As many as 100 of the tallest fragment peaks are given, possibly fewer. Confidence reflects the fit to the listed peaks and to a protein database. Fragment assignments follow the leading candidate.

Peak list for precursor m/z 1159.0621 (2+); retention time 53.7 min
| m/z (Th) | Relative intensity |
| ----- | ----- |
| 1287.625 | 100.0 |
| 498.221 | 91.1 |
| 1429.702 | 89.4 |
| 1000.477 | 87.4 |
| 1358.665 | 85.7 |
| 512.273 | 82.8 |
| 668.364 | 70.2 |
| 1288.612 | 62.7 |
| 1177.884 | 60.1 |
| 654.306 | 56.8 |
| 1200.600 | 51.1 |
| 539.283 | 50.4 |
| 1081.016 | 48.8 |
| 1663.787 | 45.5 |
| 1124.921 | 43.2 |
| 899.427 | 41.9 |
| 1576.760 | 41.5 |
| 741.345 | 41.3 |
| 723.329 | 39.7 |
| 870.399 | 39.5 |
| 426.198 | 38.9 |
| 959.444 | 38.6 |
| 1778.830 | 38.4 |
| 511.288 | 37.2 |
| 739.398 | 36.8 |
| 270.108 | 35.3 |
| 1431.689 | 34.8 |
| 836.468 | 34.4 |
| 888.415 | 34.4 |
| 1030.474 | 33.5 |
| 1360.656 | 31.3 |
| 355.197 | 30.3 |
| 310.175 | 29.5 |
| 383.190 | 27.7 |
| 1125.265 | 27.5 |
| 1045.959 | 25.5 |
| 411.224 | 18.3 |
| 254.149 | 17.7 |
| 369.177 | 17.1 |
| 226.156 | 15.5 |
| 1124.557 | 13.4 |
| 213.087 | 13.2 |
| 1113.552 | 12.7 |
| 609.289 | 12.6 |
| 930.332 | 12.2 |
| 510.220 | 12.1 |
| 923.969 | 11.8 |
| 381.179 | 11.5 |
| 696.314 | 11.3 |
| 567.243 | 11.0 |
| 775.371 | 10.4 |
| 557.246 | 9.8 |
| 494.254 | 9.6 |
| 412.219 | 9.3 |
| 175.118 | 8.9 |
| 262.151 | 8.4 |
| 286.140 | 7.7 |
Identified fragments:
  310.175 y2 +YK
  411.224 y3 +T
  512.273 y4 +T
  668.364 y6 +GV
  739.398 y7 +A
  899.427 y8 +C[Carbamidomethyl]
  1000.477 y9 +T
  1113.552 y10 +I
  1200.600 y11 +S
  1287.625 y12 +S
  1358.665 y13 +A
  1429.702 y14 +A
  1576.760 y15 +F
  1663.787 y16 +S
  1778.830 y17 +D
  1081.016 y21++
  254.149 b2 +[Carbamidomethyl]-VP
  369.177 b3 +D
  426.198 b4 +G
  539.283 b5 +L
  654.306 b6 +D
  741.345 b7 +S
  888.415 b8 +F
  959.444 b9 +A
  1030.474 b10 +A
  494.254 y4-H2O
  723.329 b7-H2O
  870.399 b8-H2O
  226.156 a2
  511.288 a5
  213.087 internal-PD
  270.108 internal-PDG
  286.140 internal-DGL
  383.190 internal-PDGL
  498.221 internal-PDGLD
Top candidate: [Carbamidomethyl]-VPDGLDSFAASSITC[Carbamidomethyl]AGVTTYK 0.90
Mods: carbamidomethylation on the N-terminus and carbamidomethylation on C15
Calculated mass: 2316.0944 Da
Share of listed intensity explained: 76%
Bonds covered: 19 of 21
Neutral mass: 2316.110 Da
Order not fixed by the main ion series: G17-V18, Y21-K22

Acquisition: Proteins were cut into peptides with trypsin. Run on Q Exactive HF, fragmented with HCD.